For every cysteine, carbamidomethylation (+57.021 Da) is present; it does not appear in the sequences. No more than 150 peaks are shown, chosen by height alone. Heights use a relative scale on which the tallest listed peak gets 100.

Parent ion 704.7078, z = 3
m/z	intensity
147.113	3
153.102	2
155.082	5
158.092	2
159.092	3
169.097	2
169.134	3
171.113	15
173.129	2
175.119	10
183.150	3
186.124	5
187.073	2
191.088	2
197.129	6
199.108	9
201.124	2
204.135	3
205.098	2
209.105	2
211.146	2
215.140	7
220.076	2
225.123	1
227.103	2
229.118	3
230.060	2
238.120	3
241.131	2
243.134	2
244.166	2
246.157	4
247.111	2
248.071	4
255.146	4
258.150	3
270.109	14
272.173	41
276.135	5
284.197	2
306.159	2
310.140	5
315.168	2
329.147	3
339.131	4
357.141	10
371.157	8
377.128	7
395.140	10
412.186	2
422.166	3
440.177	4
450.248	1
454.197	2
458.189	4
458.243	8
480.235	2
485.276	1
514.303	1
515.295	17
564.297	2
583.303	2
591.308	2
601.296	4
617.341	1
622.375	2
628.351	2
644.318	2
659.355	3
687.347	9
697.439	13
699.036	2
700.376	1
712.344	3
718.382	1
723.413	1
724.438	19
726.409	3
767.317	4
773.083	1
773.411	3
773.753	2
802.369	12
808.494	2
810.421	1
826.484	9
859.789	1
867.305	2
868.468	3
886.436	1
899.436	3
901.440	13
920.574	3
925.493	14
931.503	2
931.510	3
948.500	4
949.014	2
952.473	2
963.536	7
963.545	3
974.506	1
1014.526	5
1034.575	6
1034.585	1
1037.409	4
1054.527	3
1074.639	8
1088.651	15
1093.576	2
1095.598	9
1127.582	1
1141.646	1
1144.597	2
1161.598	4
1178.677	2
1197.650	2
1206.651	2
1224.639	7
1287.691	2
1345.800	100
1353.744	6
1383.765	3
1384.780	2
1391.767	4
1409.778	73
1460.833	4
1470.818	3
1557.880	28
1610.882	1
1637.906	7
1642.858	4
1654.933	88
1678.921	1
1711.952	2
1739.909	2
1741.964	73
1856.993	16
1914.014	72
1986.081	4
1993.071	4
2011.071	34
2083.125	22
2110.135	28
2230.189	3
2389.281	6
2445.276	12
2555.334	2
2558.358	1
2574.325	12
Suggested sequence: TPGDSPPDTRPAPVPLLEPR
Confidence: near certain, 99%
Elemental formula: C93H150N26O30
Calculated mass: 2111.1011 Da
Explained intensity: 55%
Protein match: Ribonuclease D (rnd, A0ABY3YY43)
Protein positions: 15-34
Species: Streptomyces rimosus
Peak identities: 1345.80 y12, 1654.93 y15, 1741.96 y16, 1914.01 y18, 272.17 y2, 2011.07 y19, 1557.88 y14, 724.44 y6, 1856.99 y17, 171.11 a2, 1088.65 y10, 270.11 internal-PGD, 357.14 internal-PGDS, 175.12 y1, 199.11 b2, 371.16 b4, 1637.91 y15-NH3, 215.14 internal-LE-CO, 197.13 internal-PV, 310.14 internal-PPD, 155.08 internal-PG, 948.50 y18-H2O++, 255.15 y2-NH3, 1460.83 y13, 440.18 b5-H2O, 767.32 b8, 458.19 b5, 1993.07 y19-H2O, 238.12 b3-H2O, 169.13 internal-PV-CO, 183.15 internal-PL-CO, 699.04 precursor-NH3+++, 211.15 internal-PL, 169.10 internal-PA, 243.13 internal-LE, 227.10 internal-EP, 158.09 y1-NH3, 454.20 internal-PGDSP, 514.30 y4, 225.12 internal-LE-H2O

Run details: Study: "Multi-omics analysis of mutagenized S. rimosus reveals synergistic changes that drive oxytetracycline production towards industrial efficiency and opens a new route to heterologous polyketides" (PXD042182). The sample under study is from Streptomyces rimosus subsp. rimosus. Sample details: material: cells. The peptides result from digestion with trypsin. Data acquired on Q Exactive HF. Charge deconvolution was applied to those fragments whose charge was readable.